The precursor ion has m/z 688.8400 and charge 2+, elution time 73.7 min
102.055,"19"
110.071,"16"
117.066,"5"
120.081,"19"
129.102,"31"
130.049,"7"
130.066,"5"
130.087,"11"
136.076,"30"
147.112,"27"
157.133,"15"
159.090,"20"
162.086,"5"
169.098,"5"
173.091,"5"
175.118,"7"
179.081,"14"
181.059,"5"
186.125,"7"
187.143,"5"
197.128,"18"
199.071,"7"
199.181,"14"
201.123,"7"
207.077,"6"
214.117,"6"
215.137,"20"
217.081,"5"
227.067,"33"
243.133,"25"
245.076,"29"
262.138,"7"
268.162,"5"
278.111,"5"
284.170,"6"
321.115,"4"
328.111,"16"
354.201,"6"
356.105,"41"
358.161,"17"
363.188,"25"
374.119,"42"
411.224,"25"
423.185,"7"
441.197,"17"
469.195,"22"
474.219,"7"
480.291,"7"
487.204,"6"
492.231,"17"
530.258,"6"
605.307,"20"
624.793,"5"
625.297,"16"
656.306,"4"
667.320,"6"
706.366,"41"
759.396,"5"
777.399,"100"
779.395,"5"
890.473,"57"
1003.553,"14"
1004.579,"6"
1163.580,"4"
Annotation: 147.112 -> y1 +K; 262.138 -> y2 +D; 363.188 -> y3 +T; 492.231 -> y4 +E; 605.307 -> y5 +I; 706.366 -> y6 +T; 777.399 -> y7 +A; 890.473 -> y8 +L; 1003.553 -> y9 +L; 245.076 -> b2 +ED; 374.119 -> b3 +E; 487.204 -> b4 +L; 129.102 -> y1-18; 130.087 -> y1-17; 474.219 -> y4-18; 759.396 -> y7-18; 227.067 -> b2-18; 356.105 -> b3-18; 469.195 -> b4-18; 102.055 -> a1; 217.081 -> a2; 173.091 -> int AT; 187.143 -> int TI-28; 197.128 -> int TI-18; 215.137 -> int TI; 243.133 -> int EL; 358.161 -> int DEL
Match: EDELLATIETDK
Probability: 0.99
Mods: none
Molecular formula: C58H97N13O25
Calculated mass: 1375.6719 Da
Precursor mass error: -4.7 ppm
Explained intensity: 65%
Protein match: Dihydrolipoyllysine-residue succinyltransferase component of 2-oxoglutarate dehydrogenase complex, mitochondrial (KGD2, P19262)
Protein positions: 103-114
Taxon: Saccharomyces cerevisiae
Order not shown by the fragments: E1-D2

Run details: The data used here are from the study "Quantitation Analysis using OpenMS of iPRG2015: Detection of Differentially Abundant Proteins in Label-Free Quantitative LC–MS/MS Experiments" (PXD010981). The sample originates from Saccharomyces cerevisiae. Conditions of this sample: strain: S288c (ATCC 204508); material: tryptic digest of whole cells with spiked-in protein digests; spike-in mixture: sample 1. The sample was digested using trypsin. The mass spectrometer used was Q Exactive, with HCD as the fragmentation method.